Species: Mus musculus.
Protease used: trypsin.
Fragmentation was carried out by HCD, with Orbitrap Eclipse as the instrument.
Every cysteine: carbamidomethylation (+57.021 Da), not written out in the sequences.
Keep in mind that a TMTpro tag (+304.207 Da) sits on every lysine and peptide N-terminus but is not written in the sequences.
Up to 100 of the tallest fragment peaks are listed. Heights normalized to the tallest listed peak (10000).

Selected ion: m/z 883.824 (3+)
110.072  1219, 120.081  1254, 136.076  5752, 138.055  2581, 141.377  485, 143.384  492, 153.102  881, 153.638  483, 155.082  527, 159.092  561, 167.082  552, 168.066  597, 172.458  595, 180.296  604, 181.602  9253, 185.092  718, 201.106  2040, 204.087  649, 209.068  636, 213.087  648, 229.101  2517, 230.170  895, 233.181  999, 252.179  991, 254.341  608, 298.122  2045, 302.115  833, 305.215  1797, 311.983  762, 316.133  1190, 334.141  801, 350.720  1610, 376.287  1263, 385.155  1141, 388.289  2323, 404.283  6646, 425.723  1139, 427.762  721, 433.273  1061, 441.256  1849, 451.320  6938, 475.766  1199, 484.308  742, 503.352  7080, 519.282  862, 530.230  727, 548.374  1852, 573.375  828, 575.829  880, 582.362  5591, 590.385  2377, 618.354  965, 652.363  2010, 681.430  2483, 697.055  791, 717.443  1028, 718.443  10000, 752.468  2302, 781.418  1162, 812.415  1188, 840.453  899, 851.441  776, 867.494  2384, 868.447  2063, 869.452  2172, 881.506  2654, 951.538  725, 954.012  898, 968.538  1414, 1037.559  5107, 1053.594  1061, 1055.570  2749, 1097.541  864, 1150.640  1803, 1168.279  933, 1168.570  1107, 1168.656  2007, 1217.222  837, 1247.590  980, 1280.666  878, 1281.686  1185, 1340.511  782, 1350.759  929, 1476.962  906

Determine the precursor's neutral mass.
That works out to 2648.450 Da: (m/z − 1.00728) × 3.

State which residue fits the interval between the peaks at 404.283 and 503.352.
The observed gap, 99.069, agrees with the residue mass of valine (V), 99.068.

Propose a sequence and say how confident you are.
VVSQYSSLLSPMSVN(+0.98)AVMK
Probability correct: 99%

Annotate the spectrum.
y1+ = 451.32, y2+ = 582.36, y3+ = 681.43, y4+ = 752.47, y5+ = 867.49, y7+ = 1053.59, y9+ = 1281.69, b1+ = 404.28, b2+ = 503.35, b3+ = 590.39, b4+ = 718.44, b5+ = 881.51, b6+ = 968.54, b7+ = 1055.57, b8+ = 1168.66, b7-H2O+ = 1037.56, b8-H2O+ = 1150.64, b10-H2O+ = 1350.76, a1+ = 376.29, int SP-H2O = 167.08, int SP = 185.09, int PM-CO = 201.11, int PM = 229.10, int SPM-H2O = 298.12, int SPM = 316.13, int PMSVN(+0.98) = 530.23, immonium Y = 136.08, whole tag = 305.22

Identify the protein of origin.
T-complex protein 1 subunit delta (Cct4, P80315), residues 175 to 193.